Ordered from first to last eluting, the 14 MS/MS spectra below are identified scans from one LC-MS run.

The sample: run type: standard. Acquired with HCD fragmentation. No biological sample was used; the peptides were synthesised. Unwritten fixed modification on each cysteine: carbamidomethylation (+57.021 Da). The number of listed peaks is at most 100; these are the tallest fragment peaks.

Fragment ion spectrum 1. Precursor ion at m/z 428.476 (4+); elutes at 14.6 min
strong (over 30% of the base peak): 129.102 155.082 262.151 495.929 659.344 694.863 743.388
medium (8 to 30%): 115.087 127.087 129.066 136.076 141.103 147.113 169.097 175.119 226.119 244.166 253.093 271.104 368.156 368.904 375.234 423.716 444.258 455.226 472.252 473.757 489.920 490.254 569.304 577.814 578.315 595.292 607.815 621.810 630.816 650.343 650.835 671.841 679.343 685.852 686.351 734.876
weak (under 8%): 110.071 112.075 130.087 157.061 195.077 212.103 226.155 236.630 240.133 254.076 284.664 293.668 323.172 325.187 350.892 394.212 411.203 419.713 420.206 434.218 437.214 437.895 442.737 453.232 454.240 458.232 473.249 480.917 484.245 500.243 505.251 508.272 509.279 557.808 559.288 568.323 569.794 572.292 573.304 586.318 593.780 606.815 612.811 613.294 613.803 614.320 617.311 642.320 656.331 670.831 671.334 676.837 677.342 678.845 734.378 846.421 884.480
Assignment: PGAPAYNRPHRYSPK
Probability correct: 99%
Assigned peaks: 110.071 [imm H]; 127.087 [a2]; 129.066 [int(GA)]; 129.102 [y1-H2O]; 130.087 [y1-NH3]; 136.076 [imm Y]; 141.103 [int(AP-CO)]; 147.113 [y1]; 155.082 [b2]; 169.097 [int(AP)]; 226.119 [b3]; 226.155 [y2-H2O]; 240.133 [int(APA)]; 244.166 [y2]; 323.172 [b4]; 394.212 [b5]; 434.218 [int(YNR)]; 442.737 [y7++]; 495.929 [y12+++]; 505.251 [int(AYNR)]; 569.304 [y9-NH3++]; 577.814 [y9++]; 578.315 [y9++ isotope]; 650.343 [y10-H2O++]; 650.835 [y10-NH3++]; 659.344 [y10++]; 685.852 [y11-H2O++]; 686.351 [y11-NH3++]; 694.863 [y11++]; 734.876 [y12-NH3++]; 743.388 [y12++]; 884.480 [y7]

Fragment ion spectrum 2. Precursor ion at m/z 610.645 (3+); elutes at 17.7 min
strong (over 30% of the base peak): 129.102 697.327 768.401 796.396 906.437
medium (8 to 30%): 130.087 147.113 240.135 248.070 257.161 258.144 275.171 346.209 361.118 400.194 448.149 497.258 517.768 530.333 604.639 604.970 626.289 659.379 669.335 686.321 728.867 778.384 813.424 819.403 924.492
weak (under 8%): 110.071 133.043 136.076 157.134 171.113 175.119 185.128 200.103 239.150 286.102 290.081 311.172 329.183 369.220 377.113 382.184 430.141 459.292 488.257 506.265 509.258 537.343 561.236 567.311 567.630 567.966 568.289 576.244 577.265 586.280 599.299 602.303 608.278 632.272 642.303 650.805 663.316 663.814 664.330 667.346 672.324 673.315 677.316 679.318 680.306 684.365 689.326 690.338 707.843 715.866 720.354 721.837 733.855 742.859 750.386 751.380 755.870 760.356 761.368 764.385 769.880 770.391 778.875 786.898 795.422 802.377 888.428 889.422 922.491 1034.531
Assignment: ENRPEAVKSCEALAQK
Probability correct: 99%
Assigned peaks: 129.102 [y1-H2O]; 130.087 [y1-NH3]; 133.043 [imm C(cam)]; 147.113 [y1]; 157.134 [int(AL-CO)]; 171.113 [int(AV)]; 185.128 [int(AL)]; 200.103 [int(AQ)]; 248.070 [int(SC)]; 257.161 [y2-H2O]; 258.144 [y2-NH3]; 275.171 [y2]; 290.081 [int(CE)]; 329.183 [y3-NH3]; 346.209 [y3]; 361.118 [int(CEA)]; 377.113 [int(SCE)]; 382.184 [b3-H2O]; 400.194 [b3]; 448.149 [int(SCEA)]; 459.292 [y4]; 497.258 [b9-H2O++]; 506.265 [b9++]; 509.258 [y9-NH3++]; 517.768 [y9++]; 530.333 [y5]; 567.630 [y15+++]; 567.966 [y15+++ isotope]; 586.280 [b10++]; 604.639 [prec-H2O+++]; 604.970 [prec-NH3+++]; 608.278 [b5-H2O]; 626.289 [b5]; 650.805 [b11++]; 659.379 [y6]; 667.346 [y12++]; 669.335 [a6]; 677.316 [b12-H2O++]; 679.318 [b6-H2O]; 680.306 [b6-NH3]; 686.321 [b12++]; 697.327 [b6]; 715.866 [y13++]; 733.855 [b13-H2O++]; 742.859 [b13++]; 768.401 [a7]; 778.384 [b14++]; 796.396 [b7]; 802.377 [y7-NH3]; 819.403 [y7]; 888.428 [y8-H2O]; 906.437 [y8]; 924.492 [b8]; 1034.531 [y9]

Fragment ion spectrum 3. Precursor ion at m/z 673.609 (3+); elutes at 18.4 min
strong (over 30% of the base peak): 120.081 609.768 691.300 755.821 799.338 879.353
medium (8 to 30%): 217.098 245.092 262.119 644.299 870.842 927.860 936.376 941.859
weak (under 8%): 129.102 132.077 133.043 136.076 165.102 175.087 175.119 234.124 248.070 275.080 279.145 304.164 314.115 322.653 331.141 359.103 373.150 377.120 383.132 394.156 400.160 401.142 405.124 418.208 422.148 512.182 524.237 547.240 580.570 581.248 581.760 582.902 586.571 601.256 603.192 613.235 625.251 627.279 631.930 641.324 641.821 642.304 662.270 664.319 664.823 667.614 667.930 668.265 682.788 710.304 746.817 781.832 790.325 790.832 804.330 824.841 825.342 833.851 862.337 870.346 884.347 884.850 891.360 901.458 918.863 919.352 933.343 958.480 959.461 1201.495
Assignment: FNCSEYGNRSCPENER
Probability correct: 99%
Assigned peaks: 120.081 [imm F]; 133.043 [imm C(cam)]; 136.076 [imm Y]; 175.119 [y1]; 234.124 [a2]; 245.092 [b2-NH3]; 248.070 [int(CS)]; 262.119 [b2]; 275.080 [int(NC)]; 304.164 [y2]; 322.653 [y5++]; 394.156 [a3]; 405.124 [b3-NH3]; 418.208 [y3]; 422.148 [b3]; 524.237 [y8++]; 586.571 [y14+++]; 601.256 [y10-NH3++]; 609.768 [y10++]; 627.279 [y5-NH3]; 644.299 [y5]; 667.930 [prec-NH3+++]; 668.265 [prec-NH3+++ isotope]; 682.788 [y11-NH3++]; 691.300 [y11++]; 746.817 [y12-H2O++]; 755.821 [y12++]; 790.325 [y13-H2O++]; 790.832 [y13-NH3++]; 799.338 [y13++]; 804.330 [y6]; 870.346 [y14-H2O++]; 870.842 [y14-NH3++]; 879.353 [y14++]; 891.360 [y7]; 927.860 [y15-NH3++]; 936.376 [y15++]; 1201.495 [y10-NH3]

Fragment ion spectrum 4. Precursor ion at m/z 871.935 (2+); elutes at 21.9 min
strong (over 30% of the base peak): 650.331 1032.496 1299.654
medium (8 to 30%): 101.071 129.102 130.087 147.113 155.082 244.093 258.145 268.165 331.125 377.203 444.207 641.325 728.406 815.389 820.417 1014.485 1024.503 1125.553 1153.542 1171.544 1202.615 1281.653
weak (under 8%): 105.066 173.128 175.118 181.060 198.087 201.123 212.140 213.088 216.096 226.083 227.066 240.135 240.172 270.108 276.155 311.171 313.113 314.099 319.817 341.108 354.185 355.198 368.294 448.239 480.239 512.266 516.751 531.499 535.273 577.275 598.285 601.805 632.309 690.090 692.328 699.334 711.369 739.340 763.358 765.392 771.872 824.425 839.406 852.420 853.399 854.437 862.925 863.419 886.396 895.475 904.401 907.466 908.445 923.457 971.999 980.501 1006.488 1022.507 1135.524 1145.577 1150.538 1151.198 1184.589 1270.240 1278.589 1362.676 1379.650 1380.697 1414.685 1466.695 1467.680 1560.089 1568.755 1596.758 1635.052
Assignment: LSQDPGLPDRESATEK
Probability correct: 99%
Assigned peaks: 101.071 [imm Q]; 129.102 [y1-H2O]; 130.087 [y1-NH3]; 147.113 [y1]; 155.082 [int(PG)]; 173.128 [a2]; 198.087 [int(SQ-H2O)]; 201.123 [b2]; 213.088 [int(DP)]; 216.096 [int(SQ)]; 244.093 [int(QD)]; 258.145 [y2-H2O]; 268.165 [int(PGL)]; 270.108 [int(DPG)]; 276.155 [y2]; 311.171 [b3-H2O]; 313.113 [int(SQD-H2O)]; 331.125 [int(SQD)]; 377.203 [y3]; 444.207 [b4]; 448.239 [y4]; 516.751 [y9++]; 535.273 [y5]; 598.285 [b6]; 601.805 [y11++]; 641.325 [y12-H2O++]; 650.331 [y12++]; 699.334 [y13-NH3++]; 711.369 [b7]; 763.358 [y14-NH3++]; 771.872 [y14++]; 815.389 [y15++]; 820.417 [y7]; 862.925 [prec-H2O++]; 863.419 [prec-NH3++]; 923.457 [b9]; 1014.485 [y9-H2O]; 1032.496 [y9]; 1145.577 [y10]; 1184.589 [y11-H2O]; 1202.615 [y11]; 1278.589 [b12-NH3]; 1281.653 [y12-H2O]; 1299.654 [y12]; 1414.685 [y13]; 1568.755 [a15]; 1596.758 [b15]

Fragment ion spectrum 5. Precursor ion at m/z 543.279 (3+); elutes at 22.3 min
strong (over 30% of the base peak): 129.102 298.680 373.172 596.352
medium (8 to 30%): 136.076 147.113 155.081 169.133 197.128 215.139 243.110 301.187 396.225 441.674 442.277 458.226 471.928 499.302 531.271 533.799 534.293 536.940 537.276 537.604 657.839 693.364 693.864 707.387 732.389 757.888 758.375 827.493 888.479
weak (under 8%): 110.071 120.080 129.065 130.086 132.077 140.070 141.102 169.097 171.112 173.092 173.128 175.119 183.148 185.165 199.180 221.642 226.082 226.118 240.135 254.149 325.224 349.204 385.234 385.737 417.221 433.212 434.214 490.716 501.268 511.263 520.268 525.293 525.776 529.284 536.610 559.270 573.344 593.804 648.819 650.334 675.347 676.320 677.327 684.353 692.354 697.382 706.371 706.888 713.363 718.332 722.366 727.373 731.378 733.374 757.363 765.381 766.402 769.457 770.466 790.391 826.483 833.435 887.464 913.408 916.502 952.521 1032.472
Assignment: NQSMKSPGTTPGPLGR
Probability correct: 90%
Assigned peaks: 175.119 [y1]; 221.642 [y4++]; 226.082 [b2-NH3]; 243.110 [b2]; 298.680 [y6++]; 349.204 [y7++]; 442.277 [y4]; 499.302 [y5]; 537.276 [prec-H2O+++]; 537.604 [prec-NH3+++]; 596.352 [y6]; 684.353 [y14-H2O++]; 693.364 [y14++]; 693.864 [y14++ isotope]; 952.521 [y10]; 1032.472 [b10]

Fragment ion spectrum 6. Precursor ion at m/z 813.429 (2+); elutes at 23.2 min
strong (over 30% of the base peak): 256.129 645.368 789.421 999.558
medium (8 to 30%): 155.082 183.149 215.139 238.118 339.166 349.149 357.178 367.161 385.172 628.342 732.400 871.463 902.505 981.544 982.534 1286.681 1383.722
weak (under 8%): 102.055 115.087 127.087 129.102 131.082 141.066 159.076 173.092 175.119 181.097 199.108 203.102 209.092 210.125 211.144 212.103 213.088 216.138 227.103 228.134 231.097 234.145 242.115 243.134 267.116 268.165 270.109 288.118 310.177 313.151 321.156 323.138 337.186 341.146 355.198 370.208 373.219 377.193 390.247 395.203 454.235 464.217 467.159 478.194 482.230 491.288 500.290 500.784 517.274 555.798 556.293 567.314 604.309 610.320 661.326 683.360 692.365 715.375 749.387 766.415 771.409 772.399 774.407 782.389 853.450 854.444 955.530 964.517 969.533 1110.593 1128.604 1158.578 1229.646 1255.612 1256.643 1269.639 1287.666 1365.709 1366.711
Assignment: LEPGTEPLGSPGTRSK
Probability correct: 99%
Assigned peaks: 102.055 [imm E]; 127.087 [int(PG-CO)]; 129.102 [y1-H2O]; 131.082 [int(GT-CO)]; 141.066 [int(GT-H2O)]; 155.082 [int(PG)]; 159.076 [int(GT)]; 183.149 [int(PL-CO)]; 199.108 [int(EP-CO)]; 203.102 [int(TE-CO)]; 209.092 [int(EP-H2O)]; 211.144 [int(PL)]; 213.088 [int(TE-H2O)]; 215.139 [a2]; 227.103 [int(EP)]; 231.097 [int(TE)]; 234.145 [y2]; 238.118 [int(PGT-H2O)]; 242.115 [int(GSP)]; 243.134 [b2]; 256.129 [int(PGT)]; 268.165 [int(PLG)]; 270.109 [int(GTE-H2O)]; 288.118 [int(GTE)]; 355.198 [int(PLGS)]; 373.219 [y3-NH3]; 385.172 [int(EPGT)]; 390.247 [y3]; 555.798 [y11-H2O++]; 556.293 [y11-NH3++]; 628.342 [y6-NH3]; 645.368 [y6]; 683.360 [y14-H2O++]; 692.365 [y14++]; 715.375 [y7-NH3]; 732.400 [y7]; 771.409 [y8-H2O]; 772.399 [y8-NH3]; 789.421 [y8]; 902.505 [y9]; 981.544 [y10-H2O]; 982.534 [y10-NH3]; 999.558 [y10]; 1110.593 [y11-H2O]; 1128.604 [y11]; 1229.646 [y12]; 1269.639 [y13-NH3]; 1286.681 [y13]; 1365.709 [y14-H2O]; 1366.711 [y14-H2O isotope]; 1383.722 [y14]

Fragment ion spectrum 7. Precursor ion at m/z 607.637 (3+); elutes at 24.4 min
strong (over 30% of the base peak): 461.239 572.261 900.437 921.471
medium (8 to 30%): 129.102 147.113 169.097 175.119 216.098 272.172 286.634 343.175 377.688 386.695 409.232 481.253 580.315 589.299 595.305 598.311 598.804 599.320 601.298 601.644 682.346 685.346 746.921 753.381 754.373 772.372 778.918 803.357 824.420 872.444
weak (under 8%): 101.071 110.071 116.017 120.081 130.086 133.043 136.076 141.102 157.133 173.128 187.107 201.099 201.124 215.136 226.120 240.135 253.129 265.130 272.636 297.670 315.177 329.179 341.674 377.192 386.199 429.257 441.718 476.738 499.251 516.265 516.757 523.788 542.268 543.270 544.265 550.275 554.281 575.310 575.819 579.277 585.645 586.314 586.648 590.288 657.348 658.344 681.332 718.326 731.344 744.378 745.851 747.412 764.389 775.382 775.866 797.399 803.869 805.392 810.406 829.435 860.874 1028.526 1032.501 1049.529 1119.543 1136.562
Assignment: RASPCISQPAASWHPR
Probability correct: 99%
Assigned peaks: 101.071 [imm Q]; 110.071 [imm H]; 133.043 [imm C(cam)]; 141.102 [int(PA-CO)]; 169.097 [int(PA)]; 173.128 [int(IS-CO)]; 175.119 [y1]; 201.124 [int(IS)]; 216.098 [int(SQ)]; 226.120 [int(QP)]; 240.135 [int(PAA)]; 272.172 [y2]; 286.634 [b5++]; 315.177 [b3]; 341.674 [y5++]; 343.175 [b6++]; 377.192 [y6++]; 377.688 [b7-H2O++]; 386.695 [b7++]; 409.232 [y3]; 441.718 [b8-H2O++]; 461.239 [y8++]; 499.251 [b9++]; 516.265 [y9-H2O++]; 516.757 [y9-NH3++]; 544.265 [a5]; 572.261 [b5]; 595.305 [y4]; 657.348 [a6]; 682.346 [y5]; 685.346 [b6]; 753.381 [y6]; 754.373 [b7-H2O]; 772.372 [b7]; 775.382 [b14++]; 824.420 [y7]; 872.444 [a8]; 900.437 [b8]; 921.471 [y8]; 1032.501 [y9-NH3]; 1049.529 [y9]; 1119.543 [y10-NH3]; 1136.562 [y10]

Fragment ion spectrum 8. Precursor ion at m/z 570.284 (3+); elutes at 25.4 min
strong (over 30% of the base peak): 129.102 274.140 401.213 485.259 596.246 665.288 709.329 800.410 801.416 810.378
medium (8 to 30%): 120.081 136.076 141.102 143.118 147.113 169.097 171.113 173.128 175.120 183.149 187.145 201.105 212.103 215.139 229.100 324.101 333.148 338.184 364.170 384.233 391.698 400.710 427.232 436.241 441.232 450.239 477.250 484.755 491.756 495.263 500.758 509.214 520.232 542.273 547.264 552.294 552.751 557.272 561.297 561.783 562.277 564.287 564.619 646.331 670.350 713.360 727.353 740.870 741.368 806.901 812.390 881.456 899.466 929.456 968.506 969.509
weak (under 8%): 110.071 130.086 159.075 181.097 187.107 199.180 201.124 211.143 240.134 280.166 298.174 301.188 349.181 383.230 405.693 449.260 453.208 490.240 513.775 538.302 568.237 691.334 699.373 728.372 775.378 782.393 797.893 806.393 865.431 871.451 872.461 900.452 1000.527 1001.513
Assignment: PMVKAGESVTLSCSSR
Probability correct: 99%
Assigned peaks: 175.120 [y1]; 201.105 [a2]; 229.100 [b2]; 349.181 [y3]; 391.698 [b8-H2O++]; 400.710 [b8++]; 405.693 [y7++]; 441.232 [b9-H2O++]; 450.239 [b9++]; 491.756 [b10-H2O++]; 500.758 [b10++]; 509.214 [y4]; 564.287 [prec-H2O+++]; 564.619 [prec-NH3+++]; 596.246 [y5]; 691.334 [y13++]; 709.329 [y6]; 713.360 [b7]; 740.870 [y14++]; 741.368 [y14++ isotope]; 782.393 [b8-H2O]; 797.893 [y15-NH3++]; 800.410 [b8]; 806.393 [y15++]; 806.901 [y15++ isotope]; 810.378 [y7]; 881.456 [b9-H2O]; 899.466 [b9]; 1000.527 [b10]

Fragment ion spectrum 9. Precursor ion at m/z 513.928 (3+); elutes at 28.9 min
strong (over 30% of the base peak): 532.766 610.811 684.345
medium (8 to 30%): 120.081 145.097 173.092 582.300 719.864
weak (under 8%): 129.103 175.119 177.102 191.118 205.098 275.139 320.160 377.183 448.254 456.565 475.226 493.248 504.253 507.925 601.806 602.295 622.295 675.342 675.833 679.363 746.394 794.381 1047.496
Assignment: TAFGVGGRTAFGGGER
Probability correct: 99%
Assigned peaks: 120.081 [imm F]; 145.097 [a2]; 173.092 [b2]; 175.119 [y1]; 177.102 [int(FG-CO)]; 205.098 [int(FG)]; 320.160 [b3]; 377.183 [b4]; 456.565 [y14+++]; 475.226 [y5]; 504.253 [y10++]; 507.925 [prec-H2O+++]; 532.766 [y11++]; 582.300 [y12++]; 601.806 [y13-H2O++]; 602.295 [y13-NH3++]; 610.811 [y13++]; 622.295 [y6]; 675.342 [y14-H2O++]; 675.833 [y14-NH3++]; 684.345 [y14++]; 719.864 [y15++]; 746.394 [b8]; 794.381 [y8]; 1047.496 [y11-NH3]

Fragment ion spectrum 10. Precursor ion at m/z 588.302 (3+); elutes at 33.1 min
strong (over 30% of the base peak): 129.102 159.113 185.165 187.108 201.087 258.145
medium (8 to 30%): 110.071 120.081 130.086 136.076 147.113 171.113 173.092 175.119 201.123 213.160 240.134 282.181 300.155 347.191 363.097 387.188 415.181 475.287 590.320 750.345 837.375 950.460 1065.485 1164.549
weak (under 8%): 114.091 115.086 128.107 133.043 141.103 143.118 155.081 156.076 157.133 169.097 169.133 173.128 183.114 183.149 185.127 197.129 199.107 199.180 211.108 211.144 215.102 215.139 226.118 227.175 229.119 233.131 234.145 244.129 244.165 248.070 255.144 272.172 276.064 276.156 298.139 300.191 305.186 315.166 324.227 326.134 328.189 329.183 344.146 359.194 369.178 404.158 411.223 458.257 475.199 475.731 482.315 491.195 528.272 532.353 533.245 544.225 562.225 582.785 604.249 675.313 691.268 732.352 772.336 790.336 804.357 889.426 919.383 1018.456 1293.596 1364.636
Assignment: VISVAEVDLSCDKAEK
Probability correct: 99%
Assigned peaks: 129.102 [y1-H2O]; 130.086 [y1-NH3]; 133.043 [imm C(cam)]; 147.113 [y1]; 185.165 [a2]; 213.160 [b2]; 258.145 [y2-H2O]; 276.156 [y2]; 282.181 [b3-H2O]; 300.155 [int(VAE)]; 300.191 [b3]; 315.166 [int(DKA)]; 326.134 [int(EVD-H2O)]; 328.189 [int(VDL)]; 329.183 [y3-H2O]; 344.146 [int(EVD)]; 347.191 [y3]; 363.097 [int(SCD)]; 387.188 [int(SVAE)]; 404.158 [int(CDK)]; 415.181 [int(AEVD)]; 458.257 [y4-NH3]; 475.199 [int(CDKA)]; 475.287 [y4]; 475.731 [y8++]; 491.195 [int(SCDK)]; 533.245 [y9++]; 582.785 [y10++]; 590.320 [y5]; 732.352 [y13++]; 750.345 [y6]; 837.375 [y7]; 950.460 [y8]; 1065.485 [y9]; 1164.549 [y10]; 1293.596 [y11]; 1364.636 [y12]

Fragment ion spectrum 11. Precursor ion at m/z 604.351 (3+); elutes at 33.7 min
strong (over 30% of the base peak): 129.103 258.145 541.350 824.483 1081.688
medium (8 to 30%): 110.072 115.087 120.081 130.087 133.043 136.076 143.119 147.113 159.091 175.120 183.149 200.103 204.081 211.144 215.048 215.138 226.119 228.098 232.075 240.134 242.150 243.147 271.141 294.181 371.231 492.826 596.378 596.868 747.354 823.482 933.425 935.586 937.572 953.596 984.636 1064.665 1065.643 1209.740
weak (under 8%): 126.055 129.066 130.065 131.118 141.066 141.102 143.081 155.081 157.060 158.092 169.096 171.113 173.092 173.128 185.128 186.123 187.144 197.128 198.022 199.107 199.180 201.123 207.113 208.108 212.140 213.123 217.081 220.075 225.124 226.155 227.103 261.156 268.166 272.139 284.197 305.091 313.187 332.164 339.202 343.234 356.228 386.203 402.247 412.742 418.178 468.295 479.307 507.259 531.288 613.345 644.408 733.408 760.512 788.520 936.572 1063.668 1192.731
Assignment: ACSGLLQPPKRPIVFK
Probability correct: 90%
Assigned peaks: 120.081 [imm F]; 129.103 [y1-H2O]; 130.087 [y1-NH3]; 133.043 [imm C(cam)]; 147.113 [y1]; 197.128 [y3++]; 204.081 [a2]; 232.075 [b2]; 240.134 [int(SGL-H2O)]; 258.145 [int(SGL)]; 284.197 [int(GLL)]; 294.181 [y2]; 305.091 [int(CSG)]; 339.202 [int(LQP)]; 371.231 [int(SGLL)]; 418.178 [int(CSGL)]; 479.307 [int(PPKR)]; 492.826 [y8++]; 541.350 [y9++]; 596.868 [y10-NH3++]; 984.636 [y8]; 1064.665 [y9-NH3]; 1081.688 [y9]; 1192.731 [y10-NH3]; 1209.740 [y10]

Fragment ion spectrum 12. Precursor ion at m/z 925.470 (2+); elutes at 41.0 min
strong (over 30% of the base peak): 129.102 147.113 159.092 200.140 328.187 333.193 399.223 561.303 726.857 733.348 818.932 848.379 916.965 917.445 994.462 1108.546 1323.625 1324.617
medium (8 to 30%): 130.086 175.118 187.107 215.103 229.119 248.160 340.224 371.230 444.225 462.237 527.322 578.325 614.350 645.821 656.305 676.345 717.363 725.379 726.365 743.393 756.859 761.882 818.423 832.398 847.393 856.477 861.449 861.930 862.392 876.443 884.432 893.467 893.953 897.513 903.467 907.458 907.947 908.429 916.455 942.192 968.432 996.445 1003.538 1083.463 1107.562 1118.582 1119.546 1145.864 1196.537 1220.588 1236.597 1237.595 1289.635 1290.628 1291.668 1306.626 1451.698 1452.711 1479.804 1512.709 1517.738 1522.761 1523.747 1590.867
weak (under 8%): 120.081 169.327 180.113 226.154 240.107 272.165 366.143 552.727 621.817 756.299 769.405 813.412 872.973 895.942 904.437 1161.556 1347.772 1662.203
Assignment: VDIAKSEIFNGDVEWK
Probability correct: 99%
Assigned peaks: 120.081 [imm F]; 129.102 [y1-H2O]; 130.086 [y1-NH3]; 147.113 [y1]; 159.092 [imm W]; 187.107 [a2]; 200.140 [int(AK)]; 215.103 [b2]; 229.119 [int(DI)]; 328.187 [b3]; 333.193 [y2]; 371.230 [a4]; 399.223 [b4]; 444.225 [y3-H2O]; 462.237 [y3]; 527.322 [b5]; 561.303 [y4]; 614.350 [b6]; 717.363 [y12-H2O++]; 725.379 [b7-H2O]; 726.365 [y12++]; 733.348 [y6]; 743.393 [b7]; 761.882 [y13++]; 818.423 [y14++]; 818.932 [y14++ isotope]; 847.393 [y7]; 856.477 [b8]; 916.455 [prec-H2O++]; 916.965 [prec-NH3++]; 994.462 [y8]; 1003.538 [b9]; 1107.562 [y9]; 1236.597 [y10]; 1237.595 [y10 isotope]; 1289.635 [b12]; 1323.625 [y11]; 1324.617 [y11 isotope]; 1451.698 [y12]; 1452.711 [y12 isotope]; 1517.738 [b14]; 1522.761 [y13]

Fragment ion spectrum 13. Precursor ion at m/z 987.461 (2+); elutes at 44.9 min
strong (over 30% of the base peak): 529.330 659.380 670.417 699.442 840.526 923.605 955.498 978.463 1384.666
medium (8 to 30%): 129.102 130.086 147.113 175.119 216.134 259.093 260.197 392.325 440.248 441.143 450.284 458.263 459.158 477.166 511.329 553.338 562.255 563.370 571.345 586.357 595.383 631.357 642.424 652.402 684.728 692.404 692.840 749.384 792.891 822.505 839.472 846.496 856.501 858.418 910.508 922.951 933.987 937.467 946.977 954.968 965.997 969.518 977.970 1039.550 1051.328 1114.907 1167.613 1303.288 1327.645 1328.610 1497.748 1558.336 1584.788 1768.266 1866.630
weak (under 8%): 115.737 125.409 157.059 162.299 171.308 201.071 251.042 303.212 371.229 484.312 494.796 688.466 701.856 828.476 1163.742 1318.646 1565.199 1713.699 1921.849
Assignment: EEMSLGCQEAFEIFKR
Probability correct: 99%
Assigned peaks: 175.119 [y1]; 259.093 [b2]; 303.212 [y2]; 450.284 [y3]; 459.158 [b4-H2O]; 477.166 [b4]; 563.370 [y4]; 692.404 [y5]; 692.840 [y11++]; 749.384 [y12++]; 792.891 [y13++]; 839.472 [y6]; 858.418 [y14++]; 910.508 [y7]; 922.951 [y15++]; 978.463 [prec-H2O++]; 1039.550 [y8]; 1167.613 [y9]; 1327.645 [y10]; 1384.666 [y11]; 1497.748 [y12]; 1584.788 [y13]

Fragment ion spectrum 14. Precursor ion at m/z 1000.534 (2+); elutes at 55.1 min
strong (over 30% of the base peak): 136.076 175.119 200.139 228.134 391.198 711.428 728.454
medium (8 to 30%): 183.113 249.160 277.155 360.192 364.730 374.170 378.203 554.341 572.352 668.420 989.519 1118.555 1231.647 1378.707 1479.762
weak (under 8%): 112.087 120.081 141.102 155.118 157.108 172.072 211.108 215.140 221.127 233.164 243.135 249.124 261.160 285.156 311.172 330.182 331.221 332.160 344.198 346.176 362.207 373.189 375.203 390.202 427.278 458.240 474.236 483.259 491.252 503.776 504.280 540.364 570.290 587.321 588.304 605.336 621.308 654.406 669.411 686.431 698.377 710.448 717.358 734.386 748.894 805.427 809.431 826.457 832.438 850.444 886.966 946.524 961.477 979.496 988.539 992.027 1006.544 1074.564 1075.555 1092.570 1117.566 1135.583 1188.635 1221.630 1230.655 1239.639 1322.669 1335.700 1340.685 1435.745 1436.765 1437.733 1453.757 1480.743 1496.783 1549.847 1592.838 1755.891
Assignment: NLYLTFLEYDGNLLRR
Probability correct: 99%
Assigned peaks: 112.087 [imm R-NH3]; 120.081 [imm F]; 136.076 [imm Y]; 157.108 [y1-H2O]; 172.072 [int(GN)]; 175.119 [y1]; 200.139 [a2]; 211.108 [b2-NH3]; 215.140 [int(LT)]; 221.127 [int(TF-CO)]; 228.134 [b2]; 233.164 [int(FL-CO)]; 243.135 [int(LE)]; 249.124 [int(TF)]; 249.160 [int(LY-CO)]; 261.160 [int(FL)]; 277.155 [int(LY)]; 285.156 [int(GNL)]; 331.221 [y2]; 344.198 [int(LTF-H2O)]; 360.192 [int(YLT-H2O)]; 362.207 [int(LTF)]; 373.189 [b3-H2O]; 374.170 [b3-NH3]; 378.203 [int(YLT)]; 390.202 [int(FLE)]; 391.198 [b3]; 427.278 [y3-NH3]; 491.252 [int(TFLE)]; 503.776 [y8++]; 504.280 [b4]; 540.364 [y4-NH3]; 587.321 [b5-H2O]; 588.304 [b5-NH3]; 605.336 [b5]; 654.406 [y5-NH3]; 698.377 [y11++]; 711.428 [y6-NH3]; 728.454 [y6]; 734.386 [b6-H2O]; 748.894 [y12++]; 805.427 [y13++]; 826.457 [y7-NH3]; 886.966 [y14++]; 988.539 [y8-H2O]; 989.519 [y8-NH3]; 992.027 [prec-NH3++]; 1006.544 [y8]; 1117.566 [y9-H2O]; 1118.555 [y9-NH3]; 1135.583 [y9]; 1230.655 [y10-H2O]; 1231.647 [y10-NH3]; 1378.707 [y11-NH3]; 1479.762 [y12-NH3]; 1496.783 [y12]; 1592.838 [y13-NH3]; 1755.891 [y14-NH3]